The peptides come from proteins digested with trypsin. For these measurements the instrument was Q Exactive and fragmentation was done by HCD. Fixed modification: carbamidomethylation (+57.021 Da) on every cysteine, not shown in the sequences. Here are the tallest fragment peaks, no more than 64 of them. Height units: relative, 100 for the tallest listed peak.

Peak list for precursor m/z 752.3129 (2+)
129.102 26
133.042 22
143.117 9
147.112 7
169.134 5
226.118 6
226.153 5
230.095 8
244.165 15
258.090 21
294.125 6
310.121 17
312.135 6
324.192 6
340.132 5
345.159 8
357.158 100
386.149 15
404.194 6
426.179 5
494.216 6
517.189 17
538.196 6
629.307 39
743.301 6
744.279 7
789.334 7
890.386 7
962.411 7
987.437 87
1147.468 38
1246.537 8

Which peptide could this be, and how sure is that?
CPVCPTCPQCPK
Confidence: 99%

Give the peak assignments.
y1-H2O (129.102); a1 (133.042); y1 (147.112); int(PQ) (226.118); y2-H2O (226.153); a2 (230.095); y2 (244.165); b2 (258.090); b3 (357.158); int(CPQ) (386.149); y3 (404.194); y8++ (494.216); b4 (517.189); y5 (629.307); prec-H2O++ (743.301); int(PTCPQC) (744.279); y6 (789.334); y7 (890.386); y8 (987.437); y9 (1147.468); y10 (1246.537)

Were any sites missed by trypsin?
No.

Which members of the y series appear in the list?
y1, y2, y3, y5, y6, y7, y8, y9 and y10.

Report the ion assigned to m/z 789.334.
That peak, m/z 789.334, is y6: the last 6 residues (CPQCPK), charge 1+.